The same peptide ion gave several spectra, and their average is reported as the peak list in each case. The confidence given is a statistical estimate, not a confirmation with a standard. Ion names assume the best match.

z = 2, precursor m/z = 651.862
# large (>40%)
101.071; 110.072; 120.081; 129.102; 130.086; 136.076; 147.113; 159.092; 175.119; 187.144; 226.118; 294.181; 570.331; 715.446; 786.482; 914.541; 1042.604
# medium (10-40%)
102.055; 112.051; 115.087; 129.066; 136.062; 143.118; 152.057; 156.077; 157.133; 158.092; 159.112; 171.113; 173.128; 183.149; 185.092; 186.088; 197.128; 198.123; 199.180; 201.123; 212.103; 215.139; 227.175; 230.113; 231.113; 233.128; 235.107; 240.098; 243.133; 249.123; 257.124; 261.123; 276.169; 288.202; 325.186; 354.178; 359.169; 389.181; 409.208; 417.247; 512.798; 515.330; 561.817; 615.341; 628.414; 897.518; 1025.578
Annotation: y1 = 175.119; y2 = 288.202; y4 = 515.330; y5 = 628.414; y6 = 715.446; y7 = 786.482; y8 = 914.541; y9 = 1042.604; y10^2+ = 570.331; b2 = 261.123; b3 = 389.181; y1-17 = 158.092; y8-17 = 897.518; y9-17 = 1025.578; y9-18^2+ = 512.798; y10-17^2+ = 561.817; a2 = 233.128; int PQQ = 354.178; Imm-Q = 101.071; Imm-Y = 136.076
Call: YPQQASLNLLR [99%]
PTMs: none
Molecular formula: C58H95N17O17
Intensity explained: 37%
Order not shown by the fragments: N8-L9

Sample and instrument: The analysed material came from Escherichia coli. The fragments were produced by HCD.